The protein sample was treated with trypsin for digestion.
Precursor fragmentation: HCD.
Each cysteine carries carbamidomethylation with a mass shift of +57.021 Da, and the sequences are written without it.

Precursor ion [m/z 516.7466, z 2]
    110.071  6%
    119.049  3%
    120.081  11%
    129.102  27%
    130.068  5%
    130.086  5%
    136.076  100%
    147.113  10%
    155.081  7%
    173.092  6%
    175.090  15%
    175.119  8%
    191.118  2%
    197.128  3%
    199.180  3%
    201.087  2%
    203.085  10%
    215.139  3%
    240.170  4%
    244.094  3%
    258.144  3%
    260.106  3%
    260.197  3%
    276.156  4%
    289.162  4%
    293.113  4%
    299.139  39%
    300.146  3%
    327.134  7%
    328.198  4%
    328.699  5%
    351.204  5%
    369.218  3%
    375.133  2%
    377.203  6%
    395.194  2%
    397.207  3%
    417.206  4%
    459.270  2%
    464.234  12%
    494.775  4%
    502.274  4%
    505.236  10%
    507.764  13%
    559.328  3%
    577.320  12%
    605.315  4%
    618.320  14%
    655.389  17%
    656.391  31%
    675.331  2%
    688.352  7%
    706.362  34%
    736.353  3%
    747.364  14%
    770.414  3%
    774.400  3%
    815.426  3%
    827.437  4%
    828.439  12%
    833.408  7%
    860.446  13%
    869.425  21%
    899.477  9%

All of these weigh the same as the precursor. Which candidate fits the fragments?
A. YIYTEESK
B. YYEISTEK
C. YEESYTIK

Answer: B, YYEISTEK. Matched b and y ion counts: 2 for A, 9 for B and 4 for C.

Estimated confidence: 0.99
What each peak is:
129.102  y1-H2O
130.086  y1-NH3
136.076  Imm-Y
147.113  y1
258.144  y2-H2O
276.156  y2
289.162  y5^2+
293.113  internal YE
299.139  a2
327.134  b2
377.203  y3
464.234  y4
577.320  y5
688.352  y6-H2O
706.362  y6
869.425  y7